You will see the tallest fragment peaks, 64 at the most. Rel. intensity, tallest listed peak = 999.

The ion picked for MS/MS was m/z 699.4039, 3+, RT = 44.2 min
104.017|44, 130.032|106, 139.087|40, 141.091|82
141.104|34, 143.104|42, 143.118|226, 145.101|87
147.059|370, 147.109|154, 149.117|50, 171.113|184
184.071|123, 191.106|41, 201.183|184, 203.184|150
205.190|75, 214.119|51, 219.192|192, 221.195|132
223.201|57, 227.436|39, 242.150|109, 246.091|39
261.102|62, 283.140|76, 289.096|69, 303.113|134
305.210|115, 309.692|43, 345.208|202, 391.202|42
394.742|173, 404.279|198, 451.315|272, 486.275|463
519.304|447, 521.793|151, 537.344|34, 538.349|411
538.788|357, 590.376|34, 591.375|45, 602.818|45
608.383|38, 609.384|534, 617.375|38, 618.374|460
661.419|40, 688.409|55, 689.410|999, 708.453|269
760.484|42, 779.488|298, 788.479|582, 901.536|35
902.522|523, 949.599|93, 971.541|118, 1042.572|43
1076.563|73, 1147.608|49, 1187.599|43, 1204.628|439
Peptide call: (+304.21)-VDVAVNC(+71.04)AGIAVASK(+304.21) (prob. 90%)
Mods: an iTRAQ 8-plex tag on the N-terminus, propionamide on C7 and an iTRAQ 8-plex tag on K15; Molecular formula: C77[13C]14H158N24[15N]2O27S; Matched intensity: 64%; Species: Capra hircus; Stretches of unproven order: none
Peak assignments: 143.118 (internal-VA-CO), 171.113 (internal-VA), 214.119 (internal-VN), 242.150 (internal-AGI), 246.091 (internal-C(+71.04)A), 261.102 (internal-NC(+71.04)-CO), 289.096 (internal-NC(+71.04)), 303.113 (internal-C(+71.04)AG), 305.210 (whole tag), 404.279 (b1), 451.315 (y1), 519.304 (b2), 538.349 (y2), 590.376 (a3), 591.375 (y3-H2O), 609.384 (y3), 618.374 (b3), 661.419 (a4), 689.410 (b4), 708.453 (y4), 760.484 (a5), 779.488 (y5), 788.479 (b5), 902.522 (b6), 949.599 (y7), 1076.563 (b7), 1147.608 (b8), 1187.599 (b9-NH3), 1204.628 (b9)

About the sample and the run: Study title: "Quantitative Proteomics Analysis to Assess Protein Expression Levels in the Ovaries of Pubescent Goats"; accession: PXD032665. Material from Capra hircus was analysed. Peptides were produced with trypsin as the protease. MS used: Q Exactive HF.